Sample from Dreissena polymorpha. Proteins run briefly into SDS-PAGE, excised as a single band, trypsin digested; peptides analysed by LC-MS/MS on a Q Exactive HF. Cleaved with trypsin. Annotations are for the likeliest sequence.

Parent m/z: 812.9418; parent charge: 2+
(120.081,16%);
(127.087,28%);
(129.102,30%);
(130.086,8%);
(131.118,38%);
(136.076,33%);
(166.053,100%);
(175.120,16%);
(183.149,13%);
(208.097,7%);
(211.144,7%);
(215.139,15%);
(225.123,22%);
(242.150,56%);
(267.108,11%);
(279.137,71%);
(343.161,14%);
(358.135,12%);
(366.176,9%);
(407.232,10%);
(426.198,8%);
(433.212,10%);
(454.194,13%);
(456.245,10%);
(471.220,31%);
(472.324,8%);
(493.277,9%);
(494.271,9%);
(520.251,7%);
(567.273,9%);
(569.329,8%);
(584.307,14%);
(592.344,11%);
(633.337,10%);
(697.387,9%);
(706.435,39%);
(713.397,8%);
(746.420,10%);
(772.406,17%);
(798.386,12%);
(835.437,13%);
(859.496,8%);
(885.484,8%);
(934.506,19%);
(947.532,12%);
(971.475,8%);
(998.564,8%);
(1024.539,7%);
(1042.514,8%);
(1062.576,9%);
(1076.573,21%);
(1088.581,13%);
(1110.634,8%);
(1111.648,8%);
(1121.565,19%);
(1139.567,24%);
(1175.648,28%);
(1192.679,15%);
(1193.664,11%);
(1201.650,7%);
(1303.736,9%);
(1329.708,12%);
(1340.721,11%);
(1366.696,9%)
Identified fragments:
m/z 166.053: y1
m/z 279.137: y2
m/z 242.150: b2
m/z 471.220: b4
m/z 584.307: b5
m/z 697.387: b6
m/z 947.532: b8
m/z 1076.573: b9
m/z 1175.648: b10
m/z 215.139: y2-CH4SO
m/z 433.212: y3-NH3
m/z 798.386: y6-NH3
m/z 1366.696: y11-NH3
m/z 225.123: b2-NH3
m/z 454.194: b4-NH3
m/z 567.273: b5-NH3
m/z 1329.708: b11-NH3
m/z 267.108: int HE
m/z 343.161: int NDI
m/z 358.135: int QND
m/z 366.176: int HEV
m/z 456.245: int NDIL
m/z 493.277: int LIHE
Peptide matches:
* IQNDILIHEVK[Carbamyl]LM[Oxidation] (confidence 90%)
Chemical formula: C71H121N19O22S; Bonds covered: 9 of 12; From protein: Galectin (DPMN_087444, A0A9D4KST6); Location: 134-146; Neutral mass: 1623.869 Da